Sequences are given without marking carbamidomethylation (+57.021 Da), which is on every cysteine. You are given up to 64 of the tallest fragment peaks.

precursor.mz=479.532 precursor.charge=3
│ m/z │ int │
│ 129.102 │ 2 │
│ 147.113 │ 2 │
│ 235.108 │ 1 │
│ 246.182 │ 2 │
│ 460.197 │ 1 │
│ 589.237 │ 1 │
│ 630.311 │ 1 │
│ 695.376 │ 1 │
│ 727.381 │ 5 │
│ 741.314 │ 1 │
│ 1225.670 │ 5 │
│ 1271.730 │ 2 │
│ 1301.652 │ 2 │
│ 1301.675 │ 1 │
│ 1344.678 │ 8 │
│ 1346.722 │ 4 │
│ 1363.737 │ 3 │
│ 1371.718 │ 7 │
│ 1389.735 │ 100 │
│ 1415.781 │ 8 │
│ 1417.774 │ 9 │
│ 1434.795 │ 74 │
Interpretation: RGDMEQNDSDNR
Match probability: 60%
Also possible: none
Fragment assignments: b4 at 460.197 | b5 at 589.237

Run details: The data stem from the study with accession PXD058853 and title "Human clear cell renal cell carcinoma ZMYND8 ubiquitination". The sample material stems from Homo sapiens. Sample conditions: strain: HEK293T; material: cell lysate immunoprecipitate; genotype: overexpression of tagged ZMYND8, ubiquitin and SPOP. Proteins were proteolysed with trypsin. Tandem mass spectra were obtained on LTQ Orbitrap Elite. Fragment peaks have been charge-reduced to 1+ wherever their charge could be determined.